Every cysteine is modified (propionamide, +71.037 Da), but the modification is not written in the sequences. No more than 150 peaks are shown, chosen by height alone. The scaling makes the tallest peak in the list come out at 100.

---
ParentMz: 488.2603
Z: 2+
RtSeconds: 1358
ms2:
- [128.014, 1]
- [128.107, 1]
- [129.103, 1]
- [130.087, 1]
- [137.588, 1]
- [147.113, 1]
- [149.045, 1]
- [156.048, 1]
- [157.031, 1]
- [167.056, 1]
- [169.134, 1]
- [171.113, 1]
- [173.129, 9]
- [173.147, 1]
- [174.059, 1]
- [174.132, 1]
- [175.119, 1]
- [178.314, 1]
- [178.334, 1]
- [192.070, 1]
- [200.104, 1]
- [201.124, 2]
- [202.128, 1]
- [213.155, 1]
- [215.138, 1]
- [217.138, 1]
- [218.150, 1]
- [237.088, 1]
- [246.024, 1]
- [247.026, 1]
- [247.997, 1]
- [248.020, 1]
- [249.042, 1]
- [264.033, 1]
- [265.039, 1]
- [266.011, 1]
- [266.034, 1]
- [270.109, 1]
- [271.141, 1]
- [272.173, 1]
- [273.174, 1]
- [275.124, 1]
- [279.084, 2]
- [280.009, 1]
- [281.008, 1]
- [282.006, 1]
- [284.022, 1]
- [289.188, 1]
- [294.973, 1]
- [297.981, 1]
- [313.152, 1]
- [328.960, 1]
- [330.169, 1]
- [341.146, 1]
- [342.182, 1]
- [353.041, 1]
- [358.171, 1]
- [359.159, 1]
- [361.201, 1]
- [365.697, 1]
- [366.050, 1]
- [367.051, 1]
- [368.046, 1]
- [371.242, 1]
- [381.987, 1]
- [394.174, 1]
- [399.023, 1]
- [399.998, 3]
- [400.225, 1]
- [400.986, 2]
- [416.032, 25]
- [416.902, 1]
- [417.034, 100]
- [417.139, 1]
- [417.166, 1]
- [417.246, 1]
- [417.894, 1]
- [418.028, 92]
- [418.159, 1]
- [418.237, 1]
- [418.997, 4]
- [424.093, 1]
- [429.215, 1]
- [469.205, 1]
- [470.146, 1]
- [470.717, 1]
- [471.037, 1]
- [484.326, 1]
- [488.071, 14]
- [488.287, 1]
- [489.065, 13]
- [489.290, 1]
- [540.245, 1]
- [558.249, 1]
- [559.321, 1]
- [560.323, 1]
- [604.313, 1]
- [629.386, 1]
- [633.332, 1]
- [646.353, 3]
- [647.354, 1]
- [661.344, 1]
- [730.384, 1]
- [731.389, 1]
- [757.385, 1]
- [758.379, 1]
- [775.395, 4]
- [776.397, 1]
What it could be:
* SLESAAQAAK - fairly high
Explained intensity: 9% | Cleavages seen: 7 of 9 | Measured neutral mass: 974.506 Da
Annotation:
- 129.103: y1-H2O
- 130.087: y1-NH3
- 147.113: y1
- 173.129: a2
- 174.132: a2 13C
- 201.124: b2
- 202.128: b2 13C
- 218.150: y2
- 289.188: y3
- 330.169: b3
- 400.225: y4-NH3
- 417.246: y4
- 559.321: y6
- 560.323: y6 13C
- 646.353: y7
- 647.354: y7 13C
- 757.385: y8-H2O
- 758.379: b8
- 775.395: y8
- 776.397: y8 13C

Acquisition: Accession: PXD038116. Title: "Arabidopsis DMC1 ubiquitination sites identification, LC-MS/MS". In vitro ubiquitinated recombinant DMC1 reduced with DTT, alkylated with acrylamide, FASP trypsin digestion; nanoLC (EASY-nLC 1200, C18) on Orbitrap Fusion Lumos, data-dependent HCD MS/MS. The sample: organism: Arabidopsis thaliana; material: recombinant DMC1 protein purified from Escherichia coli; treatment: in vitro ubiquitination assay. Enzymatic digestion was performed using trypsin. Spectra were acquired on Orbitrap Fusion Lumos.